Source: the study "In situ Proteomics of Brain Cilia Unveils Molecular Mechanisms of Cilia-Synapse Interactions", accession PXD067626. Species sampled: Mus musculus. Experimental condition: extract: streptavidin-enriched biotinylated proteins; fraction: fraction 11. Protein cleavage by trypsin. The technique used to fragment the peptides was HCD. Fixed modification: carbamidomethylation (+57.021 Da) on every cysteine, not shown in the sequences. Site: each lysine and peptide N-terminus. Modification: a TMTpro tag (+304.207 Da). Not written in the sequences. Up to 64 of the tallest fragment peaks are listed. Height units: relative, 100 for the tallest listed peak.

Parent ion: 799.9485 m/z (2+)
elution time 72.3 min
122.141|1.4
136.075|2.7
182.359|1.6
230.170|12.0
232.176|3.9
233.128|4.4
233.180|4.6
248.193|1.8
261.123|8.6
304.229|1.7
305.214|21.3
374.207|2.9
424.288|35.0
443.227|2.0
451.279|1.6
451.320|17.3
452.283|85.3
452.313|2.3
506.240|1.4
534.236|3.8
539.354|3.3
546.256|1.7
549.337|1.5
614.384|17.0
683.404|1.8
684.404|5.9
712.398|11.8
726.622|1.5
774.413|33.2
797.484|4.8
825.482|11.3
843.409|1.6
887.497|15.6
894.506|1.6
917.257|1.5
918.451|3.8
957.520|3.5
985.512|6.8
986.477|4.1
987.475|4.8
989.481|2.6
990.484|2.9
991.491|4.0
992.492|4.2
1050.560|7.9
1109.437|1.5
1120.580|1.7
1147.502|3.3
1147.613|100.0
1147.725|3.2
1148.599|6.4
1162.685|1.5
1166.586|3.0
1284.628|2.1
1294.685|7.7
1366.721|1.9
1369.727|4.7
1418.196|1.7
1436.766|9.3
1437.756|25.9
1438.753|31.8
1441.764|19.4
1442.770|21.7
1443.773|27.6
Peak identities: y1 +K 451.32; y2 +Y 614.38; y3 +C 774.41; y4 +L 887.50; y5 +Y 1050.56; y6 +P 1147.61; b1 +F 452.28; b2 +P 549.34; b3 +Y 712.40; b4 +L 825.48; b5 +C 985.51; a1 424.29; a3 684.40; a4 797.48; a5 957.52; PY-CO internal 233.13; PY internal 261.12; PYL internal 374.21; PYLC internal 534.24; Y immonium 136.08; intact tag 305.21
Proposed sequence: FPYLCYK, 99%
Modified residues: only the fixed ones | Monoisotopic mass: 1597.8824 Da | Share of listed intensity explained: 62% | Observed mass: 1597.882 Da | Residues the ladder does not order: none